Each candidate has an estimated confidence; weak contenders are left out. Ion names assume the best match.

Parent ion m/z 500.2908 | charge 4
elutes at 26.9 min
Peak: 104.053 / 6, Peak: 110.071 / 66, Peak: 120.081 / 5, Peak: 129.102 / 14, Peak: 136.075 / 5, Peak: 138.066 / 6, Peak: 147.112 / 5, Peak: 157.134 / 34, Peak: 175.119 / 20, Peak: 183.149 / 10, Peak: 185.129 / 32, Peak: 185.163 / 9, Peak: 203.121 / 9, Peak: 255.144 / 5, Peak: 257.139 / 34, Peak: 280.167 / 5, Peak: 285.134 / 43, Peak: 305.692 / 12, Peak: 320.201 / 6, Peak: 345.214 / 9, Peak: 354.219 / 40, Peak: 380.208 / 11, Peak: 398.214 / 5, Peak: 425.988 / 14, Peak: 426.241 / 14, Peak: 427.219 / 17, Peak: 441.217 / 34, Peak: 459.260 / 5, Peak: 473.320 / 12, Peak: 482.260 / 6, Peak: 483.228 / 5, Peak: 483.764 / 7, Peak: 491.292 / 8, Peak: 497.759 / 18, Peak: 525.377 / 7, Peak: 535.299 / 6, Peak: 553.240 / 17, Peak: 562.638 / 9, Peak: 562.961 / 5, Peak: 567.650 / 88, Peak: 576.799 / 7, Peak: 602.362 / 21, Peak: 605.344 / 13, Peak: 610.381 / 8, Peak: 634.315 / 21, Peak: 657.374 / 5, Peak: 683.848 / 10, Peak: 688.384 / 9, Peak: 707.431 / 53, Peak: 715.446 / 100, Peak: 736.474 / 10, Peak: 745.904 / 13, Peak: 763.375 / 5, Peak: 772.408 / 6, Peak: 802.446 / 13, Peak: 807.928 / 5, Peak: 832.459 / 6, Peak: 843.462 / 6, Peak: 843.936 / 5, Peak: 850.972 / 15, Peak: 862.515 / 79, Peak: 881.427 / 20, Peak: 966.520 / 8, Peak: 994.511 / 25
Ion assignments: 175.119 [y1], 473.320 [y4], 610.381 [y5], 305.692 [y5++], 707.431 [y6], 354.219 [y6++], 688.384 [y11++], 459.260 [y11+++], 745.904 [y12++], 802.446 [y13++], 535.299 [y13+++], 850.972 [y14++], 567.650 [y14+++], 425.988 [y14++++], 605.344 [y15+++], 185.129 [b2], 157.134 [a2], 110.071 [immonium H], 120.081 [immonium F], 426.241 [y14++++ M+1]
Peptide: ALIPLDDRFHIPHGLKR (prob. 80%); else ALIPLDDRFHLPHGLKR (prob. 20%)

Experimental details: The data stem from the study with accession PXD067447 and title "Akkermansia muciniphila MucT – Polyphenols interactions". The sample originates from Akkermansia muciniphila ATCC BAA-835. Recorded for this sample: strain: MucT (ATCC BAA-835); material: cells; medium: basal medium; treatment: vehicle control; time: 12 h. Peptides were generated by digestion with trypsin. Note that the data were acquired on Orbitrap Exploris 480 with HCD fragmentation.